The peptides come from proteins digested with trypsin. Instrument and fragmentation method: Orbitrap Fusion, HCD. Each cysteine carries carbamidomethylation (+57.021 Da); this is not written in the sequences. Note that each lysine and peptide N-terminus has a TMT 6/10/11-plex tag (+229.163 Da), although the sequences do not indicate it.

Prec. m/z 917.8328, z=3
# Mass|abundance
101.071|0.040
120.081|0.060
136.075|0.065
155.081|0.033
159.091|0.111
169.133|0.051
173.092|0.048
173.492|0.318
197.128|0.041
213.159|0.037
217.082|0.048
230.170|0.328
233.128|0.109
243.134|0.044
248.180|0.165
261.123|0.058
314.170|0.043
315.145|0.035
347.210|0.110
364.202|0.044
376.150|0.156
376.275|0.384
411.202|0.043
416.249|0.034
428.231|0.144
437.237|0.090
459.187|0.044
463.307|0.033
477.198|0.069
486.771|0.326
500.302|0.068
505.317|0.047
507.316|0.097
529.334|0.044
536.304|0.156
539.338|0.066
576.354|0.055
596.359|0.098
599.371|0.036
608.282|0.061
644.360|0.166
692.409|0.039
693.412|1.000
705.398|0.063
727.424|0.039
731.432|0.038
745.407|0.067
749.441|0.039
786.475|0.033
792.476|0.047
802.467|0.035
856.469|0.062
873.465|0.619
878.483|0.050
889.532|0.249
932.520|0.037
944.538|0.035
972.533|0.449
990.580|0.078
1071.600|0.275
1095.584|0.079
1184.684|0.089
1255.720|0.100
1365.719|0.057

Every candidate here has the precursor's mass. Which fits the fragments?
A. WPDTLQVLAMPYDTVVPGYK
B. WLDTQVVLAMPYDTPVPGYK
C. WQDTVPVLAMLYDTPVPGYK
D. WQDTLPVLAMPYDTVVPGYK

Answer: B
Matched b and y fragment ions: 7 for A, 18 for B, 9 for C and 8 for D.

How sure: very strong, 99%
Peaks accounted for: immonium Q 101.07 | immonium Y 136.08 | internal-PG 155.08 | immonium W 159.09 | internal-PV-CO 169.13 | internal-PV 197.13 | internal-VL 213.16 | internal-DT 217.08 | intact tag 230.17 | internal-PY-CO 233.13 | internal-PY 261.12 | y4++ 347.21 | internal-PYD 376.15 | y1+ 376.28 | b1+ 416.25 | internal-PYDT 477.20 | b2+ 529.33 | y2+ 539.34 | y3+ 596.36 | b3+ 644.36 | y4+ 693.41 | b4+ 745.41 | y5+ 792.48 | b5+ 873.47 | y6+ 889.53 | a6+ 944.54 | b6+ 972.53 | y7+ 990.58 | b7+ 1071.60 | b8+ 1184.68 | b9+ 1255.72 | y10+ 1365.72